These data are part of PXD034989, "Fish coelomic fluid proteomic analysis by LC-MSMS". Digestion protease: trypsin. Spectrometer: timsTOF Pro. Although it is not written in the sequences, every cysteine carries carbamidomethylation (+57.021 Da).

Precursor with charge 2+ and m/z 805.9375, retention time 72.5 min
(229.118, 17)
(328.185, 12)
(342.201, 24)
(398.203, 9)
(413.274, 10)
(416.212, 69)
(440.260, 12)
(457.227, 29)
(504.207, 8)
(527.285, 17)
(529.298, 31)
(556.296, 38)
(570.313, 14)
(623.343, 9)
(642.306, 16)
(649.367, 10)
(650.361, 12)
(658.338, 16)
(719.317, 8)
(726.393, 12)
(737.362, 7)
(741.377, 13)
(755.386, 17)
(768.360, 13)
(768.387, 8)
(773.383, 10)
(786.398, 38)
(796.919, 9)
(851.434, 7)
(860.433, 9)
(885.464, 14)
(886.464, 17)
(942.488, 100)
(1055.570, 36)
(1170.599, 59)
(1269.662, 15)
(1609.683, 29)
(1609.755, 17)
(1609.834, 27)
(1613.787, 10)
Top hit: VELVDIGVQELPDGK (99%)
Modified residues: none
Molecular formula: C71H119N17O25
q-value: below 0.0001
Annotation: 229.12: b2, 328.19: int. LVD, 342.20: b3, 398.20: y4-18, 416.21: y4, 457.23: int. ELVD, 529.30: y5, 556.30: b5, 658.34: y6, 726.39: b7, 768.39: y7-18, 786.40: y7, 885.46: y8, 942.49: y9, 1055.57: y10, 1170.60: y11, 1269.66: y12